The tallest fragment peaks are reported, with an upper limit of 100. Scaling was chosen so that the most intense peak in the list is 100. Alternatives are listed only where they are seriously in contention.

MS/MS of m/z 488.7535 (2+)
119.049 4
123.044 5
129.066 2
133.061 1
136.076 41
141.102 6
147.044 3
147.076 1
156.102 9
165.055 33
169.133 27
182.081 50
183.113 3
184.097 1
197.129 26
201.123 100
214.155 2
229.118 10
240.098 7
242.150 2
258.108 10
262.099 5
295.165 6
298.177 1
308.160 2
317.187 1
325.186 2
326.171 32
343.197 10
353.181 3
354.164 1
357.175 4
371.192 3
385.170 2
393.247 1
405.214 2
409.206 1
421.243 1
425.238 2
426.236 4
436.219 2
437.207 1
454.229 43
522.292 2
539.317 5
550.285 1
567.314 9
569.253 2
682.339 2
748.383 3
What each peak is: 182.081 is y(1) +Y, 295.165 is y(2) +L, 748.383 is y(6), 229.118 is b(2) +DI, 326.171 is b(3) +P, 425.238 is b(4) +V, 682.339 is b(6) +EQ, 405.214 is y(3)-H2O, 308.160 is b(3)-H2O, 201.123 is a(2), 298.177 is a(3), 169.133 is internal PV-CO, 197.129 is internal PV, 214.155 is internal QL-CO, 240.098 is internal EQ-H2O, 242.150 is internal QL, 258.108 is internal EQ, 353.181 is internal EQL-H2O, 357.175 is internal VEQ, 371.192 is internal EQL, 454.229 is internal PVEQ, 567.314 is internal PVEQL, 136.076 is Y immonium
Likeliest peptide: DIPVEQLY (0.95)
Chemical formula: C45H69N9O15; Theoretical neutral mass: 975.4913 Da; Share of listed intensity explained: 78%; Bond coverage: 5 of 7; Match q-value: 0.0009; Taxon: Synechococcus elongatus; Precursor neutral mass: 975.492 Da

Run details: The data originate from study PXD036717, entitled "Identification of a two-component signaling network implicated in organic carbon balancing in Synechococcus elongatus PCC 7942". The sample comes from Synechococcus elongatus PCC 7942 = FACHB-805. Sample conditions: strain: PCC 7942; material: cells; genotype: sucrose export strain (CscB-SPS); extract: streptavidin-enriched biotinylated proteins; comparison: ManS-APEX2 bait versus parent strain without fusion. Proteolytic enzyme: trypsin. The experiment used Q Exactive as its mass spectrometer. Processing: isotope clusters collapsed and converted to charge 1; other peaks left as measured.